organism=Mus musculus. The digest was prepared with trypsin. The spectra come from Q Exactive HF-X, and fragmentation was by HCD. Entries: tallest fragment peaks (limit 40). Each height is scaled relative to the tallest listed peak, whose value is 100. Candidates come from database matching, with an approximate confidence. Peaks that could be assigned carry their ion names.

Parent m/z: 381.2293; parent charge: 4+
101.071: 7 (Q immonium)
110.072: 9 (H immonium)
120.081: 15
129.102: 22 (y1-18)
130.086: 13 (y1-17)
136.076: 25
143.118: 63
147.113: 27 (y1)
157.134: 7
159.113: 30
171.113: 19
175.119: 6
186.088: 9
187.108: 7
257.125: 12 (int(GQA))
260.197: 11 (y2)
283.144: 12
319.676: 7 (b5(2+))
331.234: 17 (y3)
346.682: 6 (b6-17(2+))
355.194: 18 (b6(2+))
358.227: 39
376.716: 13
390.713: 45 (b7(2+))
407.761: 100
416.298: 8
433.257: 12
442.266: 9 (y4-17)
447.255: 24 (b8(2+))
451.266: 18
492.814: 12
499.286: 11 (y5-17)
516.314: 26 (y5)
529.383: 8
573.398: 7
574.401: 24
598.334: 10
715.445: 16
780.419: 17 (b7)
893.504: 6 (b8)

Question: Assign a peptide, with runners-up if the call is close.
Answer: KLMHQAALLGQALK, probability 99%

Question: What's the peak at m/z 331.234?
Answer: The peak at m/z 331.234 is y3: the last 3 residues (ALK), charge 1+.

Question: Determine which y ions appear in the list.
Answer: y1, y2, y3 and y5.

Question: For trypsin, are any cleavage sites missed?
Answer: Total missed: 1 (after K1).